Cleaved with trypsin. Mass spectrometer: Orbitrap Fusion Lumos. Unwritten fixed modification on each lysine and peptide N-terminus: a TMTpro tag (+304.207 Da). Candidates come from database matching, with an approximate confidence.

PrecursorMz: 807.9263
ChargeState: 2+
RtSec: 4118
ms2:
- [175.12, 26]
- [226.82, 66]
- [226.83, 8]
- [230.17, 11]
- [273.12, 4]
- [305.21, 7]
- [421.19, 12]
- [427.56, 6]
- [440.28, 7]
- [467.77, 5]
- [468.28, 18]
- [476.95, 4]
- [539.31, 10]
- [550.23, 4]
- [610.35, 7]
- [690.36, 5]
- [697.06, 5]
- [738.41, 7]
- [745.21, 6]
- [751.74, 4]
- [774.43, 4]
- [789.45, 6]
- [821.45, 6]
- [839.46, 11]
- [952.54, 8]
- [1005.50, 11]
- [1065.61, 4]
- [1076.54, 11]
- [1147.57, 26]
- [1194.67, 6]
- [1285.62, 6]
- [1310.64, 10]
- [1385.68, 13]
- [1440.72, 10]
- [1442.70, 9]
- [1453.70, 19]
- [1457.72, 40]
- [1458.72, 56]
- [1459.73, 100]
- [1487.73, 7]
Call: YAAGATLIEMDR
Probability correct: 65%
Lower-ranked matches: YAAGATLLEMDR - 35%
The sequence fits with Ile and with Leu.
Peaks accounted for (top candidate): 1147.57: y11, 175.12: y1, 468.28: b1, 421.19: y3, 1076.54: y10, 839.46: b6, 1005.50: y9, 1440.72: b11, 539.31: b2, 952.54: b7, 610.35: b3, 440.28: a1, 738.41: b5, 305.21: cleaved tag, 1194.67: b9, 821.45: b6-H2O, 273.12: y2-NH3, 550.23: y4, 1065.61: b8